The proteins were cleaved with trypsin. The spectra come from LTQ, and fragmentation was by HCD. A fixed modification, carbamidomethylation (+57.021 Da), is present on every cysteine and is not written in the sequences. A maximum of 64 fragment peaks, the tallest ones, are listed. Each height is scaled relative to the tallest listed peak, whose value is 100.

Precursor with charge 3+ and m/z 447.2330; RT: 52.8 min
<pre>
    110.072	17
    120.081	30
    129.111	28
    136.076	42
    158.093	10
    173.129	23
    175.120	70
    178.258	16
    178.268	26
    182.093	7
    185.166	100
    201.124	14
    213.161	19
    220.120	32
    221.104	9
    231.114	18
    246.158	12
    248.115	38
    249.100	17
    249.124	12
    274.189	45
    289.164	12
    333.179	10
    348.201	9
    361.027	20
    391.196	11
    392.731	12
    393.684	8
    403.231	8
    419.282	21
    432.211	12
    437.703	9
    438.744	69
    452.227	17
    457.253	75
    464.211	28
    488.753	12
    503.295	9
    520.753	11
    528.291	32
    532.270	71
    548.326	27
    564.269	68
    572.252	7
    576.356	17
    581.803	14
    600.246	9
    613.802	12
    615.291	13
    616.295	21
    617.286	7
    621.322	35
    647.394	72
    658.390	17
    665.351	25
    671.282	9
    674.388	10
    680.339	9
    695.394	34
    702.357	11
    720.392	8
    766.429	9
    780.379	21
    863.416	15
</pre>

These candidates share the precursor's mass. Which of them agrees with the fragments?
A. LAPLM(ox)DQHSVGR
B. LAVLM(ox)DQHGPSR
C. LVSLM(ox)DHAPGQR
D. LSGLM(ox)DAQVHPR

The answer is C.

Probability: 0.99
Identified fragments: 110.072 imm H; 158.093 y1-NH3; 175.120 y1; 185.166 a2; 213.161 b2; 333.179 y6++; 432.211 y8-CH4SO++; 457.253 y4; 464.211 y8++; 488.753 y9-CH4SO++; 520.753 y9++; 528.291 y5; 532.270 y10-CH4SO++; 564.269 y10++; 581.803 y11-CH4SO++; 613.802 y11++; 665.351 y6; 780.379 y7; 863.416 y8-CH4SO